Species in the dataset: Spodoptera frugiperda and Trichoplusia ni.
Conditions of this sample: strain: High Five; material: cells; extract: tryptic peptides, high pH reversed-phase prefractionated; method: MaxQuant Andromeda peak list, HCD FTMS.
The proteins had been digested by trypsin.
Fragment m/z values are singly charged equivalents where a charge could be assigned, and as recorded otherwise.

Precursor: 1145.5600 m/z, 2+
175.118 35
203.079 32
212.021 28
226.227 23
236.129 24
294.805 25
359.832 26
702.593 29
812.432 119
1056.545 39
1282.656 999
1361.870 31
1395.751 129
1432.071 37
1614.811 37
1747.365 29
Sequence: VGLYDESMLPEMLPIYYTR
Chance of being right: 90%
Mods: none
Theoretical neutral mass: 2289.1061 Da
Error: -0.3 ppm
Share of listed intensity explained: 80%
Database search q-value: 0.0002
Protein match: DNA primase (LOC113504498, A0A7E5WR47)
Position in protein: 2-20
Protein's organism: Trichoplusia ni
Ion assignments: 1282.656 y10, 1395.751 y11, 812.432 y6, 1056.545 y8, 175.118 y1